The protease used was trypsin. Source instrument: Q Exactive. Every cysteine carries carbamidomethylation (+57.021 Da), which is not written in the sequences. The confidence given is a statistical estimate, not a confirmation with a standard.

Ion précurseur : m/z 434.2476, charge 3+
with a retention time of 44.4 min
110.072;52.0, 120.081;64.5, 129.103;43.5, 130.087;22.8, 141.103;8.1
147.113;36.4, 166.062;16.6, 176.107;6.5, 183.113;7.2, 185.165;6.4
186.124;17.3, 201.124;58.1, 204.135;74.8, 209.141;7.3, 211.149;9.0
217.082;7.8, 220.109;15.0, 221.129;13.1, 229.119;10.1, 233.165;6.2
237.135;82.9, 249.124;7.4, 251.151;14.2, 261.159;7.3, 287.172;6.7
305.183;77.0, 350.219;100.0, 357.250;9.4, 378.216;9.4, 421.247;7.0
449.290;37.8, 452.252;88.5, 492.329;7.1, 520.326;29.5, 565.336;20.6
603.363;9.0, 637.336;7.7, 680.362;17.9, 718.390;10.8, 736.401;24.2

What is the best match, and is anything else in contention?
VHLVATDIFTGK
ID confidence: 99%
Lower-ranked matches: none found

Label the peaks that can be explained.
110.072 imm. H; 120.081 imm. F; 129.103 y1-H2O; 130.087 y1-NH3; 147.113 y1; 186.124 y2-H2O; 201.124 int. DI-CO; 204.135 y2; 209.141 a2; 217.082 int. TD; 221.129 int. FT-CO; 229.119 int. DI; 233.165 int. IF-CO; 237.135 b2; 249.124 int. FT; 251.151 int. HL; 261.159 int. IF; 287.172 y3-H2O; 305.183 y3; 350.219 b3; 449.290 b4; 452.252 y4; 492.329 a5; 520.326 b5; 565.336 y5; 603.363 b6-H2O; 680.362 y6; 718.390 b7-H2O; 736.401 b7

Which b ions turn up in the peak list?
b2, b3, b4, b5 and b7.

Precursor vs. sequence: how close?
m/z calculated: 434.2468. Resulting error: +1.8 ppm.

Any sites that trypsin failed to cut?
The peptide contains none.